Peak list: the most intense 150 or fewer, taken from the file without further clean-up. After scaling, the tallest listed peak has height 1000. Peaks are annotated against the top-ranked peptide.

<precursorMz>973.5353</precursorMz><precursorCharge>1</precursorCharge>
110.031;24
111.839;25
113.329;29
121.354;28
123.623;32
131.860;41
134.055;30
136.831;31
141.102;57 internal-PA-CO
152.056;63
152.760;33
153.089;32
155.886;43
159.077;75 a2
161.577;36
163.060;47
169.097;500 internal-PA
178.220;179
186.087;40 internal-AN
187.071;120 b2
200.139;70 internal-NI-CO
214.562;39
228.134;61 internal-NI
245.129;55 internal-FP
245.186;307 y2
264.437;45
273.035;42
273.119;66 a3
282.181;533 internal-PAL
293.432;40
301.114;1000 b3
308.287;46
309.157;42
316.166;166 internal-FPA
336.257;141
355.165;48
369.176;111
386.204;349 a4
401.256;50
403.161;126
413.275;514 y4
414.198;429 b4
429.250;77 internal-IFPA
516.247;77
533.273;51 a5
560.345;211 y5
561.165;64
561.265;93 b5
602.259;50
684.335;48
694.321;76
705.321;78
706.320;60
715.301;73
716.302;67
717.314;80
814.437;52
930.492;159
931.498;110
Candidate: DANIFPALI
Est. probability: 99%
PTMs: none; Monoisotopic mass: 972.5280 Da; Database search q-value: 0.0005; Protein: Importin subunit alpha-5 (KPNA1, P52294); Residues: 378-386; Protein's organism: Homo sapiens; Measured neutral mass: 972.528 Da; Order taken from the database: D1-A2, P6-A7

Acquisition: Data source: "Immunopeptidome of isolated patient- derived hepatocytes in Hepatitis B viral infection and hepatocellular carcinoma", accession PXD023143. Source organism: Homo sapiens. Conditions of this sample: extract: HLA-I bound peptides (immunoprecipitation). Digestion enzyme: none used. Instrument = Orbitrap Fusion Lumos; fragmentation = HCD.